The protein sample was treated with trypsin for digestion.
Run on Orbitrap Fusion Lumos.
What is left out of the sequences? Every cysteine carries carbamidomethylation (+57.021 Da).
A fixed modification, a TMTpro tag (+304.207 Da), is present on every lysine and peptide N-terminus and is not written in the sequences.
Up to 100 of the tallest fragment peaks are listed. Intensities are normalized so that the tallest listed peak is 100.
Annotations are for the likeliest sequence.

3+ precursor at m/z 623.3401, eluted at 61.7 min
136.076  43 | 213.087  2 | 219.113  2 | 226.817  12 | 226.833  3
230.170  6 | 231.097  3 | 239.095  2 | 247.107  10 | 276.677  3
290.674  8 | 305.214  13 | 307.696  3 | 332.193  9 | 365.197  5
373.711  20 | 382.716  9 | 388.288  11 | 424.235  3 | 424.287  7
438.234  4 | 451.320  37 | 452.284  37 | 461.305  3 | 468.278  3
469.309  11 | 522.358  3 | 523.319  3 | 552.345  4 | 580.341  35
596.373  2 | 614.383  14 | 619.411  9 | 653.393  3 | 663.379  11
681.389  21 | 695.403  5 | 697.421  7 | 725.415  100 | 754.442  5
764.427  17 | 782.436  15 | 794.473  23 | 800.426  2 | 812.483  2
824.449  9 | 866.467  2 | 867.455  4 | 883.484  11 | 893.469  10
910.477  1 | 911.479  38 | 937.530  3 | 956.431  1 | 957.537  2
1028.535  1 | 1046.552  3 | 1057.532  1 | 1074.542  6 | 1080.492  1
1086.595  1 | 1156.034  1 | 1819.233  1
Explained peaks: y1 451.320, y2 614.383, y2^2+ 307.696, y3 697.421, y4 794.473, y5 957.537, b1 452.284, b2 580.341, b3 681.389, b4 782.436, b5 911.479, b6 1074.542, y2-18 596.373, b3-18 663.379, b4-18 764.427, b5-18 893.469, a1 424.287, a2 552.345, a3 653.393, a4 754.442, a5 883.484, a6 1046.552, internal TE-18 213.087, internal T[-18.0106]Y-28 219.113, internal TE 231.097, internal T[-18.0106]Y 247.107, imm Y 136.076, tag ion 305.214
Sequence: FQTTEYPT[-18.0106]YK
How sure: 90%
Mods: dehydration on T8
Backbone bonds with an ion: 9 of 9
Precursor neutral mass: 1866.998 Da